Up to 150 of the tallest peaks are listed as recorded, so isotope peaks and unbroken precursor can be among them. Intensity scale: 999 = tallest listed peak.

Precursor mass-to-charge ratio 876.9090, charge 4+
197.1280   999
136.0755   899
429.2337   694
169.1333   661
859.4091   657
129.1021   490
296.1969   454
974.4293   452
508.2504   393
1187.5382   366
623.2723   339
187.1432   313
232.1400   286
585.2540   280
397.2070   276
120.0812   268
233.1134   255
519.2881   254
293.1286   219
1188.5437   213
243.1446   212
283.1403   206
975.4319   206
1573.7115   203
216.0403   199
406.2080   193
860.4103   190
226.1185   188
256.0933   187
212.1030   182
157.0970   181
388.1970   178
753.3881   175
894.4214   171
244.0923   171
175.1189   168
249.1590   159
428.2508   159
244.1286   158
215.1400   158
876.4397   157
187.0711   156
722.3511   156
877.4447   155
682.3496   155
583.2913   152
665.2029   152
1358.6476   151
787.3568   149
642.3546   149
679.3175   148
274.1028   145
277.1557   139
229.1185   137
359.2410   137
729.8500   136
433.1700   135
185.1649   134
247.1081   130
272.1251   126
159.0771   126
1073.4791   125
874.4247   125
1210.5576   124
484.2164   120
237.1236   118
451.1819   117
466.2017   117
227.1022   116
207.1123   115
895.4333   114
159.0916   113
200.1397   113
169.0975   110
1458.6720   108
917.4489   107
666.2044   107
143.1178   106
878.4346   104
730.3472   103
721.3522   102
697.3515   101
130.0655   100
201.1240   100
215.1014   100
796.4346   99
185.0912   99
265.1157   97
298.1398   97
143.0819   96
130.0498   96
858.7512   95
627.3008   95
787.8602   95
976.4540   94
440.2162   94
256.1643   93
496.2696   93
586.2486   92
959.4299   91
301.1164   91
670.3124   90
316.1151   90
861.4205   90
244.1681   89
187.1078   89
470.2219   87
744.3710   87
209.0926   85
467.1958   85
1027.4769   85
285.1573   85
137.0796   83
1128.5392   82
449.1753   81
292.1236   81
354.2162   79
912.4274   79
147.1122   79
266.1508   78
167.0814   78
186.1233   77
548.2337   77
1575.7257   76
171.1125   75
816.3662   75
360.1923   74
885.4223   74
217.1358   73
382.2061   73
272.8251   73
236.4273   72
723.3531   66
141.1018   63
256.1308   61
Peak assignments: [(175.1189, "y1 +R"), (232.1400, "y2 +G"), (508.2504, "y4 +FE"), (623.2723, "y5 +D"), (722.3511, "y6 +V"), (859.4091, "y7 +H"), (974.4293, "y8 +D"), (1073.4791, "y9 +V"), (1187.5382, "y10 +N"), (679.3175, "y12++ +GI"), (1458.6720, "y13 +T"), (729.8500, "y13++"), (1573.7115, "y14 +D"), (787.3568, "y14++"), (894.4214, "y16++ +TI"), (816.3662, "y30++++"), (243.1446, "b2 +NK"), (406.2080, "b3 +Y"), (519.2881, "b4 +L"), (682.3496, "b5 +Y"), (753.3881, "b6 +A"), (670.3124, "y12-H2O++"), (721.3522, "y13-NH3++"), (885.4223, "y16-H2O++"), (226.1185, "b2-NH3"), (388.1970, "b3-H2O"), (244.0923, "internal-EGG"), (256.0933, "internal-SEG-H2O"), (272.1251, "internal-GVD"), (274.1028, "internal-SEG"), (440.2162, "internal-YLY"), (451.1819, "internal-YASE"), (466.2017, "internal-NVDH"), (120.0812, "Imm-F"), (136.0755, "Imm-Y"), (137.0796, "Imm-Y iso1"), (723.3531, "y6 iso1"), (730.3472, "y13++ iso1"), (787.8602, "y14++ iso1"), (860.4103, "y7 iso1"), (861.4205, "y7 iso2"), (975.4319, "y8 iso1"), (1188.5437, "y10 iso1")]
Top hit: NKYLYASEGGEGVDAYTIDTGINVDHVDFEGR
Chance of being right: 0.99
Modifications: none
Calculated mass: 3503.6117 Da
Precursor mass error: -1.4 ppm
Matched intensity: 39%
Backbone bonds with an ion: 18 of 31
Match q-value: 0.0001
Measured neutral mass: 3503.607 Da
Residues whose order the peaks leave open: N1-K2, S7-Y16, T17-I18, G21-I22, F29-E30

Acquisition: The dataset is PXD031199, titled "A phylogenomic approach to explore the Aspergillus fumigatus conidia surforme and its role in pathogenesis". Conditions of this sample: material: conidial surface peptides (trypsin shaving); medium: potato dextrose agar. Cleavage enzyme: trypsin. The instrument was Q Exactive HF.